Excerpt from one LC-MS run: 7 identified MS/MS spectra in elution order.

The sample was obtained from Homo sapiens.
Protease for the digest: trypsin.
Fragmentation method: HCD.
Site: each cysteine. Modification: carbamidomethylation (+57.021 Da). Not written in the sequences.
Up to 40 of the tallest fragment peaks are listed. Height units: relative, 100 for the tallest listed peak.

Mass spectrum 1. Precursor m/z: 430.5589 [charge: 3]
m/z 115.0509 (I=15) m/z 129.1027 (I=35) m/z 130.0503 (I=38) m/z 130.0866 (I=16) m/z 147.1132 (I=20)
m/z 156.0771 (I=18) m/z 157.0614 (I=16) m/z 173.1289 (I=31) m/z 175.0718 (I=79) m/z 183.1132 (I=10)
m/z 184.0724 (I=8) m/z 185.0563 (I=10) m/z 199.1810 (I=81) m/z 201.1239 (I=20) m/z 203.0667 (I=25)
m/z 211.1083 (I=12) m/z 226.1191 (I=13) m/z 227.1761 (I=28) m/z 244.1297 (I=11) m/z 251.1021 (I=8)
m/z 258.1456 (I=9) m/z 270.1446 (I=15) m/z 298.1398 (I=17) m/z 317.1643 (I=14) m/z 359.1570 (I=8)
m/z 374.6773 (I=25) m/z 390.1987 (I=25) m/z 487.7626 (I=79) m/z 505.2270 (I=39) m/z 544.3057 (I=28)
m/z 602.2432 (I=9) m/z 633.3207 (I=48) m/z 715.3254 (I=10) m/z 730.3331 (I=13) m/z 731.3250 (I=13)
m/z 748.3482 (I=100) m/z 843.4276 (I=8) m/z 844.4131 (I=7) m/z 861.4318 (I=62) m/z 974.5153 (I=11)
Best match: DSLLLDKDNEK
Confidence: near certain
Elemental formula: C54H92N14O22
Order not shown by the fragments: D1-S2, N9-E10
Explained peaks: y6 at 748.3482, int LL-CO at 199.1810, a2 at 175.0718, y8++ at 487.7626, y7 at 861.4318, y5 at 633.3207, y4 at 505.2270, y1-H2O at 129.1027, int SL-CO at 173.1289, int LL at 227.1761, y9++ at 544.3057, b2 at 203.0667, y3 at 390.1987, y6++ at 374.6773, int SL at 201.1239, y1 at 147.1132, b3-H2O at 298.1398, y1-NH3 at 130.0866, y5++ at 317.1643, y6-H2O at 730.3331, y6-NH3 at 731.3250, y8 at 974.5153, int DK at 244.1297, b2-H2O at 185.0563, int SL-H2O at 183.1132, y2-H2O at 258.1456, y7-H2O at 843.4276, int DKD at 359.1570, y7-NH3 at 844.4131

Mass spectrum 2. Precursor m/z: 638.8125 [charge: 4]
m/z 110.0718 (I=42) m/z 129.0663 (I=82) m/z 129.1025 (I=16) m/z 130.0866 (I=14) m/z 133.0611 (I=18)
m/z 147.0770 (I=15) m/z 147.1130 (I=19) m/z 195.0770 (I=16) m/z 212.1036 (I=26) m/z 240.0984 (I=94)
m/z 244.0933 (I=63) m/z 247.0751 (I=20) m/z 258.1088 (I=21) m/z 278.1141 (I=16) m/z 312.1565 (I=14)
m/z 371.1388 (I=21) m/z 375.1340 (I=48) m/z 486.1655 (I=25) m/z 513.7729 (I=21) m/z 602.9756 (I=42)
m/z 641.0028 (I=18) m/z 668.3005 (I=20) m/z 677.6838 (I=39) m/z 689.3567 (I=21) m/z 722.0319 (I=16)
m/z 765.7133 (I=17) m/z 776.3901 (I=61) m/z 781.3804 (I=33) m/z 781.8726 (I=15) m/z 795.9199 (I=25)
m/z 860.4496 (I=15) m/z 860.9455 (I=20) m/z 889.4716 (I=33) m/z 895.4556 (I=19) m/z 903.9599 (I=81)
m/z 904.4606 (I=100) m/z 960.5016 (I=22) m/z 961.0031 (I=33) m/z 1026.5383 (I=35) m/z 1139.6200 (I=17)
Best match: EQMDQISESNHLIHLSNTNNVK selected as M+1
Confidence: very likely
Elemental formula: C105H171N33O39S
Order not shown by the fragments: E1-Q2, M3-Q5, S9-L12, N17-V21
Explained peaks: y16++ 13C at 904.4606, b2-H2O at 240.0984, y16++ at 903.9599, int DQ at 244.0933, y7 at 776.3901, int QMD at 375.1340, imm(H) at 110.0718, y16+++ at 602.9756, y9 at 1026.5383, y17++ 13C at 961.0031, y8 at 889.4716, y14++ at 795.9199, b4-H2O at 486.1655, y17++ at 960.5016, y6 at 689.3567, b3-H2O at 371.1388, y9++ at 513.7729, b2 at 258.1088, int MD at 247.0751, y15++ 13C at 860.9455, y1 at 147.1130, y16-NH3++ at 895.4556, y10 at 1139.6200, y1-H2O at 129.1025, y15++ at 860.4496, y1-NH3 at 130.0866

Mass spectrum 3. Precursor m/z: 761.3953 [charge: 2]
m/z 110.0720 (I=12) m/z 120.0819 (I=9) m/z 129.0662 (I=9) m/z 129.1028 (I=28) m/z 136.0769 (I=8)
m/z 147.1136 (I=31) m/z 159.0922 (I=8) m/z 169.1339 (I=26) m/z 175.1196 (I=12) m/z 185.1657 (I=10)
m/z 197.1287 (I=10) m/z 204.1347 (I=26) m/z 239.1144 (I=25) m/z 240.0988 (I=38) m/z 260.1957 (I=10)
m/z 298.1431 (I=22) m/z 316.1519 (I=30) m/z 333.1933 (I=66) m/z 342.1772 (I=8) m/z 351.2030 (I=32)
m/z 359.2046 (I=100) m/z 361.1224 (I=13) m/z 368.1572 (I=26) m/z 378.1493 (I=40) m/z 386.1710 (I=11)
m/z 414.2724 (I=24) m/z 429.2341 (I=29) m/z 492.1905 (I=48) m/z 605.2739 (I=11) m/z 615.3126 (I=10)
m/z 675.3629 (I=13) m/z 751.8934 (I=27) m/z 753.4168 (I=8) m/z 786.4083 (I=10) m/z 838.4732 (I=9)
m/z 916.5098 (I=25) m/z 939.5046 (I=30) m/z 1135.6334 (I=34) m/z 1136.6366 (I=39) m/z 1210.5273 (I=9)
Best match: QQEPVTSTSLVFGK selected as M+1
Confidence: very likely
Elemental formula: C67H109N17O23
Order not shown by the fragments: Q1-E3, P4-V5, S7-V11
Explained peaks: y3-H2O at 333.1933, y11 13C at 1136.6366, b2-NH3 at 240.0988, y11 at 1135.6334, y3 at 351.2030, y1 at 147.1136, y9 at 939.5046, y1-H2O at 129.1028, precursor-H2O++ at 751.8934, b3-H2O at 368.1572, y2 at 204.1347, b2-H2O at 239.1144, b3 at 386.1710, y8 at 838.4732, imm(F) at 120.0819

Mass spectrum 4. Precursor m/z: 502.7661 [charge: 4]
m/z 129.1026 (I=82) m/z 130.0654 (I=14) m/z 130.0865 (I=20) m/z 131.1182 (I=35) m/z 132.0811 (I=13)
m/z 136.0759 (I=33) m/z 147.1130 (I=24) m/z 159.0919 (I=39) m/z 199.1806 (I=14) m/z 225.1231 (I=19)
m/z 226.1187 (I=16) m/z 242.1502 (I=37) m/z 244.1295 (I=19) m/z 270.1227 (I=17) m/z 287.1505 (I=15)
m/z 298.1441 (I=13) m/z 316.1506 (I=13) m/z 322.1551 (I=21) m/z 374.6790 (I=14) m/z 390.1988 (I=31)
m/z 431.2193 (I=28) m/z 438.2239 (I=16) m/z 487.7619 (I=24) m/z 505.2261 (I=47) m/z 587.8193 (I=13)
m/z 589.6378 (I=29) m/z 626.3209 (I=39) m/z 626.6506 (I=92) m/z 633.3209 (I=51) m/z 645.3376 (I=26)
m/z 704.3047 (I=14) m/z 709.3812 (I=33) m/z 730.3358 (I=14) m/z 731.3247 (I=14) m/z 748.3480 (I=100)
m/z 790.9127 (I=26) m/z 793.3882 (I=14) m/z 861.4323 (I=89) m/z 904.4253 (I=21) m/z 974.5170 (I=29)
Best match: IQWYKDSLLLDKDNEK
Confidence: near certain
Elemental formula: C91H142N22O29
Order not shown by the fragments: I1-Q2, S7-L8, N14-E15
Explained peaks: y6 at 748.3480, y7 at 861.4323, y1-H2O at 129.1026, y5 at 633.3209, y4 at 505.2261, imm(W) at 159.0919, b2 at 242.1502, imm(Y) at 136.0759, y12++ at 709.3812, y3 at 390.1988, y14+++ at 589.6378, y8 at 974.5170, y7++ at 431.2193, y11++ at 645.3376, y13++ at 790.9127, y1 at 147.1130, y8++ at 487.7619, b7-NH3 at 904.4253, y1-NH3 at 130.0865, b2-NH3 at 225.1231, int KD at 244.1295, y6++ at 374.6790, y6-NH3 at 731.3247, y6-H2O at 730.3358, int DSL at 316.1506, y10++ at 587.8193

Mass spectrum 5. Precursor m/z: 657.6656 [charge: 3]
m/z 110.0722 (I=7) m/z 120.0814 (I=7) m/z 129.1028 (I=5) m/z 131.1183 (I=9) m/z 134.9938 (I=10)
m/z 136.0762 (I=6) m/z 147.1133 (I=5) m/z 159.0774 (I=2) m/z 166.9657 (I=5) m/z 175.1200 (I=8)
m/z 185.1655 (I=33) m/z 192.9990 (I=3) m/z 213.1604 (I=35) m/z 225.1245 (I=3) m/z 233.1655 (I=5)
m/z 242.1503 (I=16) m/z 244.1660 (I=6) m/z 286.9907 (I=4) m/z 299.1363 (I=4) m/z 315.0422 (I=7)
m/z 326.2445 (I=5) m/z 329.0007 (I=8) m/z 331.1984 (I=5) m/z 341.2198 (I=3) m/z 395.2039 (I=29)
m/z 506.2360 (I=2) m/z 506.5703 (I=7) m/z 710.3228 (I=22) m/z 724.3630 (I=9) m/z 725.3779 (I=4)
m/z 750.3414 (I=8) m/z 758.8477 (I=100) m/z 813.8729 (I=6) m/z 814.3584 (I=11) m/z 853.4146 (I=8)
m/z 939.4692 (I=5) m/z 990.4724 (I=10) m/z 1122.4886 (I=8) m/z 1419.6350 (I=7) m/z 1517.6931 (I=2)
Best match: LVLQPPSNMHETLDGYR selected as M+1
Confidence: very likely
Elemental formula: C86H136N24O27S
Order not shown by the fragments: L1-V2, P6-M9, T12-D14, G15-Y16
Explained peaks: y13++ at 758.8477, b2 at 213.1604, a2 at 185.1655, y3 at 395.2039, y12++ at 710.3228, int LQ at 242.1503, y14-NH3++ at 814.3584, y8 at 990.4724, y6 at 724.3630, y7 at 853.4146, y13-NH3++ at 750.3414, y1 at 175.1200, y12 at 1419.6350, imm(H) at 110.0722, imm(Y) at 136.0762, y14-H2O++ at 813.8729, b3 at 326.2445, int PSN at 299.1363, int VLQ at 341.2198

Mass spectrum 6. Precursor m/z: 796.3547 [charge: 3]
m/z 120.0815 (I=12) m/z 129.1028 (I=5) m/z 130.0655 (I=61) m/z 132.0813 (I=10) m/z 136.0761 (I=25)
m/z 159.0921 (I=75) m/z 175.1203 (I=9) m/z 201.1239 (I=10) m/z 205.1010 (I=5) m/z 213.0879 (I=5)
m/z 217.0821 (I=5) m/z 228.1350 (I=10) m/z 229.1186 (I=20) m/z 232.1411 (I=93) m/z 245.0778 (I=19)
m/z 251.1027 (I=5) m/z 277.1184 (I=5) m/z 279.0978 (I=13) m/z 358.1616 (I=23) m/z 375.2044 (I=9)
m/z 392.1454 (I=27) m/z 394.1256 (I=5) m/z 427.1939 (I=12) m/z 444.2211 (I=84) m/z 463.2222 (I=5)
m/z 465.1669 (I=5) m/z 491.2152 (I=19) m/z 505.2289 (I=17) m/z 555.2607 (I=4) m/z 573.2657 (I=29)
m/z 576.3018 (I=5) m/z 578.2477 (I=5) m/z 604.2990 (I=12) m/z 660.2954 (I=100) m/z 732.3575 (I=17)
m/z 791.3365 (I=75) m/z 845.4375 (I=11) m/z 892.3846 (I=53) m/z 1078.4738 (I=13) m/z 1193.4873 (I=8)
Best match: IDEFVQLADYDWTMSEPDGR
Confidence: near certain
Elemental formula: C105H151N25O37S
Order not shown by the fragments: I1-D2, A8-Y10, P17-D18
Explained peaks: y6 at 660.2954, y2 at 232.1411, y4 at 444.2211, y7 at 791.3365, imm(W) at 159.0921, y8 at 892.3846, y5 at 573.2657, int DEF at 392.1454, imm(Y) at 136.0761, b3 at 358.1616, b2 at 229.1186, int DE at 245.0778, int DEFV at 491.2152, b4 at 505.2289, b6 at 732.3575, int DY at 279.0978, y9 at 1078.4738, imm(F) at 120.0815, y4-NH3 at 427.1939, b5 at 604.2990, b7 at 845.4375, a2 at 201.1239, int VQ at 228.1350, int FVQ at 375.2044, y1 at 175.1203, y10 at 1193.4873, int DYD at 394.1256, int SE at 217.0821, int PD at 213.0879, int EF at 277.1184, a5 at 576.3018, int DY-CO at 251.1027, int LADY at 463.2222

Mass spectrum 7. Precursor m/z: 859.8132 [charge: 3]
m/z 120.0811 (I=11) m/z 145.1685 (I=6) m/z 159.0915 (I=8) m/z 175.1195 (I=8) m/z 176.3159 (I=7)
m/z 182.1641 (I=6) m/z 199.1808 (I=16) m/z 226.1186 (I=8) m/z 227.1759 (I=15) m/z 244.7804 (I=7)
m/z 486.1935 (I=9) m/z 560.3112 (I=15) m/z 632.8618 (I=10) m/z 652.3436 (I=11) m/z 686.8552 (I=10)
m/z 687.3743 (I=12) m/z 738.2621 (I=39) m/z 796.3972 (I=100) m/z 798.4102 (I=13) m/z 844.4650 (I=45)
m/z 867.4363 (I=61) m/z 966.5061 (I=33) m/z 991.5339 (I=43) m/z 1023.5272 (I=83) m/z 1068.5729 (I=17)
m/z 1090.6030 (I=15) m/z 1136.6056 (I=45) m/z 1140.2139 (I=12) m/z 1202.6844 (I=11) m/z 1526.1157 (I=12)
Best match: TKNWSLIGSVLGALIGVAGSTYVNR selected as M+1
Confidence: very likely
Elemental formula: C116H190N32O34
Order not shown by the fragments: T1-L14, G19-S20, T21-N24
Explained peaks: y7 at 796.3972, y10 at 1023.5272, y8 at 867.4363, y11 at 1136.6056, y9 at 966.5061, int LI-CO at 199.1808, int LI at 227.1759, y5 at 652.3436, y1 at 175.1195, imm(W) at 159.0915